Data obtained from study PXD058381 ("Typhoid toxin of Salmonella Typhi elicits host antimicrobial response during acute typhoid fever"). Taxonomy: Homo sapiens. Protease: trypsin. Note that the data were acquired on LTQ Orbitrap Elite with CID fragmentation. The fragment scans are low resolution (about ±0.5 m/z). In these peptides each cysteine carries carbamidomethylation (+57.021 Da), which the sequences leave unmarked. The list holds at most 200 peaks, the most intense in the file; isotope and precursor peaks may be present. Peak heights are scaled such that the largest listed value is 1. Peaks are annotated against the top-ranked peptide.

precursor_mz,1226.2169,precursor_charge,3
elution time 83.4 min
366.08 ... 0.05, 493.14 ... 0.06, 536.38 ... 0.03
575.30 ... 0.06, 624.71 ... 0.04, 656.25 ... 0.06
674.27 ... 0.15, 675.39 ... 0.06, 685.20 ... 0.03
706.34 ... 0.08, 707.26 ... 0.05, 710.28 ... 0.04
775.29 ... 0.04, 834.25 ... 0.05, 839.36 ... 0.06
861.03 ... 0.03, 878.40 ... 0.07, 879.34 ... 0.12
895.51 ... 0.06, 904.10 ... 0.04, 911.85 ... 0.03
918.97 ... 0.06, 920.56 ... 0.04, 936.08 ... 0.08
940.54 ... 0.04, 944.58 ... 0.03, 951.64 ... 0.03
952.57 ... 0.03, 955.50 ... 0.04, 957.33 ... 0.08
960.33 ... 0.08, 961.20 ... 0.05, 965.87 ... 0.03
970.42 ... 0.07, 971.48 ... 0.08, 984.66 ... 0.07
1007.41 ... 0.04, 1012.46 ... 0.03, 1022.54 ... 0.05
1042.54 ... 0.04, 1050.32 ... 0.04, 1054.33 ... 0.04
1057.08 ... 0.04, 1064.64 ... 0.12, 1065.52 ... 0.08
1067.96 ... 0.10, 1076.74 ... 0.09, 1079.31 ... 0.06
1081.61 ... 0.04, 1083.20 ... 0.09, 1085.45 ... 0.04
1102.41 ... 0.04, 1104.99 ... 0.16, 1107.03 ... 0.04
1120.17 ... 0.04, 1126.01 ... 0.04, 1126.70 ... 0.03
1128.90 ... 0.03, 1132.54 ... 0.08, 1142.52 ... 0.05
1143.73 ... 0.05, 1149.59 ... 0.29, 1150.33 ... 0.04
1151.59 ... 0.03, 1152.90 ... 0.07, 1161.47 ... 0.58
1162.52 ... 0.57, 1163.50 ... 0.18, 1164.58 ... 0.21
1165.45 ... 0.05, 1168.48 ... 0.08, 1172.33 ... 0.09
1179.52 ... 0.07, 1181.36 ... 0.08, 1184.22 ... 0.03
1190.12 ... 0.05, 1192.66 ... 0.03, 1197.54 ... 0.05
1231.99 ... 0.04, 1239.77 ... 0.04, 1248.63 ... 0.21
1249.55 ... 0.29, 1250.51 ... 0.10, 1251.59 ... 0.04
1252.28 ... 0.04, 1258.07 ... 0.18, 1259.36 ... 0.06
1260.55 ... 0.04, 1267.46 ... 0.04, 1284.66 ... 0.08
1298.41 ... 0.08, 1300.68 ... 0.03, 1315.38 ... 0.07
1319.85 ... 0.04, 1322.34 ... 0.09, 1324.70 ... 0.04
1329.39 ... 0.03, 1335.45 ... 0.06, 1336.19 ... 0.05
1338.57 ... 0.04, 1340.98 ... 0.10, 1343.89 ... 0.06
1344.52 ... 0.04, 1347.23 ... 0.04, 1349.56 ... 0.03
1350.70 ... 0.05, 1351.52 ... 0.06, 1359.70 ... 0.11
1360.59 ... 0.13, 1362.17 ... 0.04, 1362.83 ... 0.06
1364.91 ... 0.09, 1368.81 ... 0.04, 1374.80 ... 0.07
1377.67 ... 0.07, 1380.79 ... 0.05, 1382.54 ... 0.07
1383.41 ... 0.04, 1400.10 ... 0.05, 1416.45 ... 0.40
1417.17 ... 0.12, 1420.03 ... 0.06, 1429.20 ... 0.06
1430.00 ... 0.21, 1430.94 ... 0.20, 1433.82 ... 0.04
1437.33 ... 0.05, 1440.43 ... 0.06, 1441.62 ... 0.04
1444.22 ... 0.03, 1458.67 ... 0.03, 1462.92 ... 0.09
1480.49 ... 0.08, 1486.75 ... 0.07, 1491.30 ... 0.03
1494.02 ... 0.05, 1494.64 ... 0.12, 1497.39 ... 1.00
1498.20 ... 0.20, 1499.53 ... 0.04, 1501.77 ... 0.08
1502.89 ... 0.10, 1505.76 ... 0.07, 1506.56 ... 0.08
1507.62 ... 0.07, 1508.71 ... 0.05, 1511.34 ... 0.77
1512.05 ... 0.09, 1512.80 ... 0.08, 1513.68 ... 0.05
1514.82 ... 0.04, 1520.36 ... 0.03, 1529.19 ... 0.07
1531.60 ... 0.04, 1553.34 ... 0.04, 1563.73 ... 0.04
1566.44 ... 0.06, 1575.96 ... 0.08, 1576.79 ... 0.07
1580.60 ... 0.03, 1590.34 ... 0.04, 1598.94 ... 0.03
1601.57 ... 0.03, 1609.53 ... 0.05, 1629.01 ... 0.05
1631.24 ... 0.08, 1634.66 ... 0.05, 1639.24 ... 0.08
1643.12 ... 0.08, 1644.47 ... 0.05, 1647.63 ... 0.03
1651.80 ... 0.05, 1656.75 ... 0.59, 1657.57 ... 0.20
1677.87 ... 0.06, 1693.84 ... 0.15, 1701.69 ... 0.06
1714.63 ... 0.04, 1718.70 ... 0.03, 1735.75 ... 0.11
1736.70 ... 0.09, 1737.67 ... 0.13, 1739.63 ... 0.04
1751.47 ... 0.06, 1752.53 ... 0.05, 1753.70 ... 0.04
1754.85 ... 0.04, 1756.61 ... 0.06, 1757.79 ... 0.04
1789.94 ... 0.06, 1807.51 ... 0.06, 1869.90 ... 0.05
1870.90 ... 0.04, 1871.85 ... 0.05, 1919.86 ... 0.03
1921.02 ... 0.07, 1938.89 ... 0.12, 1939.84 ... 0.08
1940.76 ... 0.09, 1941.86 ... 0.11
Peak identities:
706.34,y6
878.40,y8 +GD
1007.41,y9 +E
1064.64,y10 +G
1161.47,y11 +P
1248.63,y12 +S
1634.66,y15 +EEQ
1735.75,y16 +T
1919.86,y18 +LA
1416.45,y25 2+
1249.55,b11
1350.70,b12 +T
879.34,b15 2+ +YML
936.08,b16 2+ +L
971.48,b17 2+ +A
1359.70,y13-NH3
674.27,b6-H2O
957.33,b9-H2O
1298.41,b23-H2O 2+
1065.52,y10 isotope
1250.51,b11 isotope
1736.70,y16 isotope
Top hit: ADDKVYPGEQ[-17.0265]YTYMLLATEEQSPGEGDGNCVTR (speculative)